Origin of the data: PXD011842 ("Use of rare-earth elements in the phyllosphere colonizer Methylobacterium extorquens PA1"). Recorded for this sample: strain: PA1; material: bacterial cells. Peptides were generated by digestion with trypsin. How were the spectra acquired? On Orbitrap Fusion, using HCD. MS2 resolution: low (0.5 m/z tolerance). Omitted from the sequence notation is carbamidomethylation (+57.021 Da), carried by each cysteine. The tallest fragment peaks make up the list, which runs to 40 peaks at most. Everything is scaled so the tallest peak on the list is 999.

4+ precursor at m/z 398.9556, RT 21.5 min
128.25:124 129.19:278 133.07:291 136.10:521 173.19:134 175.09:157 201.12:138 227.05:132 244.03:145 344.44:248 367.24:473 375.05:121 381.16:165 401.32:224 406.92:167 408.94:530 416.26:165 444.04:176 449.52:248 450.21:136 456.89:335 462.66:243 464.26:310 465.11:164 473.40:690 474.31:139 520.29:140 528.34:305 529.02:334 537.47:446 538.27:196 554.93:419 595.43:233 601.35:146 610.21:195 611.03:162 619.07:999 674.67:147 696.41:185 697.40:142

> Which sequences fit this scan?
IDQYQEERDRLK (firm)

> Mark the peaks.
{"129.19": "y1-H2O", "136.10": "imm Y", "201.12": "a2", "344.44": "y5 2+", "408.94": "y6 2+", "416.26": "y3", "473.40": "y7 2+", "520.29": "b4", "537.47": "y8 2+", "619.07": "y9 2+"}

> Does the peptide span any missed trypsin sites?
2, located after R8 and R10.

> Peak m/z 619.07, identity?
m/z 619.07 represents y9 2+, namely the last 9 residues (YQEERDRLK), charge 2+.

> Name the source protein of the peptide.
Cyclic nucleotide-binding domain-containing protein (eshA, A0A1P8QJB3), residues 192 to 203.

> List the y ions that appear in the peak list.
y3, y5, y6, y7, y8 and y9.